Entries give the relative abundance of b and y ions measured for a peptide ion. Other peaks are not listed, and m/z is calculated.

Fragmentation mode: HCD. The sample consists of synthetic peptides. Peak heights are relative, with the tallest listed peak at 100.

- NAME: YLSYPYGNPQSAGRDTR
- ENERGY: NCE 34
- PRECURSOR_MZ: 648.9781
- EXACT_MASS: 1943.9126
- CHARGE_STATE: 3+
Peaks
[175.119,9] = y1
[276.167,83] = y2
[277.155,25] = b2
[364.187,14] = b3
[391.194,2] = y3
[494.252,7] = y9²⁺
[579.784,13] = y11²⁺
[604.316,1] = y5
[661.316,15] = y12²⁺
[709.842,100] = y13²⁺
[762.385,1] = y7
[791.374,16] = y14²⁺
[834.890,65] = y15²⁺
[835.384,45] = b15²⁺
[891.432,6] = y16²⁺
[987.497,4] = y9
[1321.624,1] = y12
END

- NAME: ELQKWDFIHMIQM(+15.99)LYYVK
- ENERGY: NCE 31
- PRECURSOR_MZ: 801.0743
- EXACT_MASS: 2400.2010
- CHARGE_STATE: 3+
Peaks
[147.113,32] = y1
[243.134,13] = b2
[246.181,26] = y2
[371.193,11] = b3
[409.245,23] = y3
[499.287,3] = b4
[572.308,13] = y4
[599.306,34] = b9²⁺
[664.826,9] = b10²⁺
[671.338,26] = y10²⁺
[685.392,10] = y5
[721.368,7] = b11²⁺
[727.880,2] = y11²⁺
[785.398,12] = b12²⁺
[800.394,11] = b6
[801.415,100] = y12²⁺
[832.427,9] = y6
[858.928,20] = y13²⁺
[915.458,14] = b14²⁺
[947.462,9] = b7
[951.968,21] = y14²⁺
[960.486,19] = y7
[996.989,6] = b15²⁺
[1016.015,16] = y15²⁺
[1060.546,21] = b8
[1073.570,22] = y8
[1078.521,2] = b16²⁺
[1080.044,8] = y16²⁺
[1197.605,2] = b9
[1204.610,18] = y9
[1341.669,7] = y10
END

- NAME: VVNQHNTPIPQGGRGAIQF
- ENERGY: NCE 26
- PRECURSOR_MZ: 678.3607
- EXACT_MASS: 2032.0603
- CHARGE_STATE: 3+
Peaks
[166.086,17] = y1
[199.144,4] = b2
[294.145,5] = y2
[397.201,4] = b7²⁺
[445.728,11] = b8²⁺
[502.270,6] = b9²⁺
[515.775,100] = y10²⁺
[578.305,3] = b5
[620.844,2] = y12²⁺
[692.347,4] = b6
[748.410,2] = y7
[793.395,15] = b7
[805.432,14] = y8
[813.927,5] = b16²⁺
[870.469,18] = b17²⁺
[890.448,2] = b8
[917.969,3] = y17²⁺
[933.490,5] = y9
[934.498,15] = b18²⁺
[1003.532,49] = b9
[1030.543,46] = y10
END

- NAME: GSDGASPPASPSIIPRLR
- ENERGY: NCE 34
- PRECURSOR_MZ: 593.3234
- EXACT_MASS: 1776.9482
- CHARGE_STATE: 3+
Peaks
[145.061,4] = b2
[175.119,7] = y1
[260.088,6] = b3
[317.109,3] = b4
[388.146,4] = b5
[475.178,3] = b6
[476.309,6] = y8²⁺
[519.825,7] = y9²⁺
[541.357,5] = y4
[555.343,5] = y10²⁺
[603.870,55] = y11²⁺
[652.396,100] = y12²⁺
[654.441,1] = y5
[695.912,46] = y13²⁺
[731.430,6] = y14²⁺
[759.941,9] = y15²⁺
[817.455,3] = y16²⁺
[951.610,8] = y8
[1038.642,3] = y9
[1109.679,2] = y10
[1206.732,4] = y11
END

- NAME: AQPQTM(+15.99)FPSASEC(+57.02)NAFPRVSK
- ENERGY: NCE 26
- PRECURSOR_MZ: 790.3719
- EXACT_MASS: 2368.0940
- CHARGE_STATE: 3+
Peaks
[147.113,2] = y1
[200.103,22] = b2
[539.777,4] = y9²⁺
[586.367,16] = y5
[647.814,4] = y11²⁺
[733.436,7] = y6
[775.375,24] = y14²⁺
[804.473,4] = y7
[848.909,15] = y15²⁺
[918.516,4] = y8
[922.427,7] = y16²⁺
[972.951,33] = y17²⁺
[1036.980,5] = y18²⁺
[1068.485,2] = b19²⁺
[1078.546,5] = y9
[1085.506,100] = y19²⁺
[1294.621,4] = y11
[1549.743,7] = y14
END

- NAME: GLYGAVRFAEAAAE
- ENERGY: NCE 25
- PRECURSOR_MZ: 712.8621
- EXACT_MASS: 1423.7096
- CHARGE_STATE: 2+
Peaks
[148.060,49] = y1
[171.113,6] = b2
[219.098,100] = y2
[290.135,18] = y3
[334.176,7] = b3
[361.172,12] = y4
[391.198,5] = b4
[462.235,9] = b5
[468.259,5] = b9²⁺
[490.214,8] = y5
[532.780,30] = b10²⁺
[561.303,3] = b6
[568.298,95] = b11²⁺
[603.817,61] = b12²⁺
[627.809,3] = y12²⁺
[639.336,15] = b13²⁺
[708.320,1] = y7
[717.404,11] = b7
[864.421,12] = y8
[935.510,19] = b9
[963.489,8] = y9
[1034.526,5] = y10
[1064.552,25] = b10
[1091.548,17] = y11
[1135.589,35] = b11
[1206.627,59] = b12
[1254.611,6] = y12
[1277.664,13] = b13
END

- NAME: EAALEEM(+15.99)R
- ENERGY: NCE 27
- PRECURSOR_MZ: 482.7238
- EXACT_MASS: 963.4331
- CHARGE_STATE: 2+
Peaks
[175.119,5] = y1
[201.087,17] = b2
[272.124,13] = b3
[290.623,1] = y4²⁺
[322.154,10] = y2
[347.165,21] = y5²⁺
[382.684,14] = y6²⁺
[385.208,1] = b4
[418.203,1] = y7²⁺
[451.197,40] = y3
[580.240,100] = y4
[693.324,32] = y5
[764.361,35] = y6
[835.398,2] = y7
END

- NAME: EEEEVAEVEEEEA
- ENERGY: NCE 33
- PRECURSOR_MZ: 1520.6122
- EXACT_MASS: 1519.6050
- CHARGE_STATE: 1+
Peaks
[259.092,100] = b2
[388.135,45] = b3
[517.178,50] = b4
[616.246,24] = b5
[687.283,35] = b6
[816.326,22] = b7
END

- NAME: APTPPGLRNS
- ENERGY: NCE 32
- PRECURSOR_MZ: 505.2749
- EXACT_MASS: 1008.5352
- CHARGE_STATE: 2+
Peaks
[169.097,20] = b2
[270.145,11] = b3
[322.180,15] = y6²⁺
[370.706,100] = y7²⁺
[421.230,2] = y8²⁺
[452.754,5] = b9²⁺
[469.756,2] = y9²⁺
[489.278,1] = y4
[546.299,8] = y5
[643.352,57] = y6
[740.405,68] = y7
[841.453,30] = y8
[904.500,2] = b9
[938.505,2] = y9
END

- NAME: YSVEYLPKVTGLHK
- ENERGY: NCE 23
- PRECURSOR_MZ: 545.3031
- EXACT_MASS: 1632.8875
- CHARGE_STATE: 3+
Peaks
[147.113,3] = y1
[251.103,42] = b2
[284.172,1] = y2
[350.171,2] = b3
[440.274,8] = y8²⁺
[479.214,4] = b4
[496.816,5] = y9²⁺
[540.292,4] = b9²⁺
[555.325,2] = y5
[578.348,17] = y10²⁺
[642.869,37] = y11²⁺
[654.393,1] = y6
[692.403,100] = y12²⁺
[735.919,69] = y13²⁺
[744.398,1] = b13²⁺
[879.541,3] = y8
END